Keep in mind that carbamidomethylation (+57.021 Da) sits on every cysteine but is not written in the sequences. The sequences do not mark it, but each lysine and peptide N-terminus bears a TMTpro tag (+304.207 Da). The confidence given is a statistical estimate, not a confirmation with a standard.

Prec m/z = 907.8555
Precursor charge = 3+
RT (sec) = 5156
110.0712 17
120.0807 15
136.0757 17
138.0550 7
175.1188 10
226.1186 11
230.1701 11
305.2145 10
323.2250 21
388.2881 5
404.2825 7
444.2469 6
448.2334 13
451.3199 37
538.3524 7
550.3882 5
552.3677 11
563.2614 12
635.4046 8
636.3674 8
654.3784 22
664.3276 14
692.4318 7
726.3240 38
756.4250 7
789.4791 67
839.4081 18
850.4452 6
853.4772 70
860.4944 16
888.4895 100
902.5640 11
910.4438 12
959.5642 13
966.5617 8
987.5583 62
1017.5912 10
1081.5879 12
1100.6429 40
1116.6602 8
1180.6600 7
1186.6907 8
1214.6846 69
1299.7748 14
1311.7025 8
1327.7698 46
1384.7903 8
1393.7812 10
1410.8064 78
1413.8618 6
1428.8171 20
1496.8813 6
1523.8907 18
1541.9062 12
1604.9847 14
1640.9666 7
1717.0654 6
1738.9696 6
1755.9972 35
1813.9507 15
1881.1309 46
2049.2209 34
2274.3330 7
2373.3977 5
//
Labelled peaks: 110.0712 imm(H) | 136.0757 imm(Y) | 305.2145 intact tag | 404.2825 b1 | 451.3199 y1 | 552.3677 y2 | 635.4046 y3-CH4SO | 636.3674 b3-H2O | 654.3784 b3 | 756.4250 y4 | 789.4791 y5-CH4SO | 853.4772 y5 | 860.4944 a5 | 888.4895 b5 | 902.5640 y6-CH4SO | 959.5642 a6 | 966.5617 y6 | 987.5583 b6 | 1017.5912 y7-CH4SO | 1081.5879 y7 | 1100.6429 b7 | 1116.6602 y8-CH4SO | 1180.6600 y8 | 1186.6907 a8 | 1214.6846 b8 | 1299.7748 a9 | 1327.7698 b9 | 1410.8064 b10-H2O | 1428.8171 b10 | 1523.8907 b11-H2O | 1541.9062 b11 | 1640.9666 b12 | 1738.9696 b13-NH3 | 1755.9972 b13
Peptide: VYSPHVLNLTLVDLPGM(ox)TK
Probability: 0.99
PTMs: oxidation on M17; Protein: Dynamin-1 (Dnm1, P21575); Organism: Rattus norvegicus; Precursor neutral mass: 2720.545 Da; Residues the ladder does not order: Y2-S3, P4-H5, G16-M17

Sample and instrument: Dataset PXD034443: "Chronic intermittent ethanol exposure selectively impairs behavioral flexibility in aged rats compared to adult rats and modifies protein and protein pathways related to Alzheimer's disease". The sample analysed here came from Rattus norvegicus. Sample details: material: hippocampus; time: young adult (8 weeks old at start); tmt mix: ethanol gavage and water gavage rats; fraction: 19. Protease for the digest: trypsin. Note that the instrument was Q Exactive HF.